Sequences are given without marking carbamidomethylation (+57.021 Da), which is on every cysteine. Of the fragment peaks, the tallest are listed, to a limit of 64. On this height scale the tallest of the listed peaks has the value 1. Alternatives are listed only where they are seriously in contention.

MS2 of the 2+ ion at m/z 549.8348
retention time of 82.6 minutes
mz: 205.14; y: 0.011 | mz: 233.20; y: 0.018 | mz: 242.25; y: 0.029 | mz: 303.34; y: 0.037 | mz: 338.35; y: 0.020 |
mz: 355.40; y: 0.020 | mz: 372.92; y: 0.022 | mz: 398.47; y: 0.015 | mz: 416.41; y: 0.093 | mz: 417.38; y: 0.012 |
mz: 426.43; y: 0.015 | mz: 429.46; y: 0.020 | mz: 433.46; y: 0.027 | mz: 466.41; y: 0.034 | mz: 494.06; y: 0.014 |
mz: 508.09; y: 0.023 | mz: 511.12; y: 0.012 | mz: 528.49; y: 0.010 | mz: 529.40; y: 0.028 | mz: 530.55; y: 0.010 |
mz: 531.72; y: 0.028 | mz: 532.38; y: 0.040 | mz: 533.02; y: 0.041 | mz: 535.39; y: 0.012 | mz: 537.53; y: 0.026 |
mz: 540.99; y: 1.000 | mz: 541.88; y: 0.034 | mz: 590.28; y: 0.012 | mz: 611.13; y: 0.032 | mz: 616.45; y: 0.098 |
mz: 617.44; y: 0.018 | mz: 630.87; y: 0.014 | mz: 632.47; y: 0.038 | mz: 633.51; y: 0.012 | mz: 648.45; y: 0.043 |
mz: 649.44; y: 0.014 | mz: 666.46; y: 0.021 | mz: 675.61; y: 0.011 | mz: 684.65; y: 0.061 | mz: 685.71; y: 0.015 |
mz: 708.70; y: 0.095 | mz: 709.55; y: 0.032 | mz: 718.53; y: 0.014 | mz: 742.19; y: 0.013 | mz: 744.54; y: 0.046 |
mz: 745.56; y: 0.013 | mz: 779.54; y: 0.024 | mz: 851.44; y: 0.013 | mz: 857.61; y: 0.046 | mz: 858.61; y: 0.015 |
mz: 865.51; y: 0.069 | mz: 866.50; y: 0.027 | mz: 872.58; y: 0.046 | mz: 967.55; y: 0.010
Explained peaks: {"b2": 242.25, "y2": 303.34, "b3-NH3": 338.35, "b3": 355.40, "y6^2+": 372.92, "y3": 416.41, "y3 isotope": 417.38, "y7^2+": 429.46, "b4-NH3": 466.41, "y4": 529.40, "y4 isotope": 530.55, "precursor-H2O^2+": 540.99, "y5": 616.45, "y5 isotope": 617.44, "b6-NH3": 666.46, "y6": 744.54, "y6 isotope": 745.56, "b7-NH3": 779.54, "y7": 857.61, "y7 isotope": 858.61}
Rank 1: QLLQSIIQR (99%)
Chemical formula: C48H87N15O14
Intensity explained: 64%
Bond coverage: 6 of 8
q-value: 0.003

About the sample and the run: The origin of the sample is Magallana gigas. Conditions of this sample: material: gill mitochondria; extract: phosphoprotein-enriched mitochondrial proteins. Proteolysis: trypsin. Fragmentation | CID. MS2 resolution: low (0.5 m/z tolerance).